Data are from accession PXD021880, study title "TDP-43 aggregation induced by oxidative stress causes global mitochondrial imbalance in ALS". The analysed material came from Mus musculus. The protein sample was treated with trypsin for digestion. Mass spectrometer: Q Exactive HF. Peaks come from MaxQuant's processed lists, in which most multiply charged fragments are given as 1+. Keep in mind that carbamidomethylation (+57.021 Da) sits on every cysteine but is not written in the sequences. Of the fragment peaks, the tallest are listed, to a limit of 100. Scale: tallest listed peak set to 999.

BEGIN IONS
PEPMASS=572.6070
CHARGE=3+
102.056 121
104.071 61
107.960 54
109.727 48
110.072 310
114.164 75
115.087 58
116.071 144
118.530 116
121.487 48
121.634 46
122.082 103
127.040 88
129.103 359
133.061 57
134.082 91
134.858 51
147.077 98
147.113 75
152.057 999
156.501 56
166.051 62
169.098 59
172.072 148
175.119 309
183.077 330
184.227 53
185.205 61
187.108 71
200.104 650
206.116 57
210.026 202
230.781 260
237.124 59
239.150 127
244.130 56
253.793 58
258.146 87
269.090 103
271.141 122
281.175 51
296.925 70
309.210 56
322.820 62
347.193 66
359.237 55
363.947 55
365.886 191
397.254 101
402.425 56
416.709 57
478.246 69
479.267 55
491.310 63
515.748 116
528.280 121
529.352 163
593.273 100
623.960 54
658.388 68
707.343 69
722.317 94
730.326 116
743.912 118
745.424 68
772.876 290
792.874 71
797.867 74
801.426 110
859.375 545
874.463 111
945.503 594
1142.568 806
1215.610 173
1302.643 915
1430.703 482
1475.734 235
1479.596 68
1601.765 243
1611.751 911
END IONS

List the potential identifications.
NGNQSEERQLQQER
Match probability: 99%

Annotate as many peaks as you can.
102.06: E immonium, 172.07: b2, 175.12: y1, 269.09: b3-NH3, 479.27: y7++, 707.34: y11-NH3++, 772.88: y12++, 792.87: y13-NH3++, 801.43: y6, 1215.61: y9, 1302.64: y10, 1430.70: y11, 1601.77: y13

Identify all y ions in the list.
y1, y6, y7, y9, y10, y11, y12 and y13.

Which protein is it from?
Ott protein (Ott, Q62012), residues 87 to 100; it is shared, with other genes numbering 12.

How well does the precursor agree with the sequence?
The expected m/z is 572.6067, making the error +0.5 ppm.

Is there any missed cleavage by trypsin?
The number of missed sites is 1: after R8.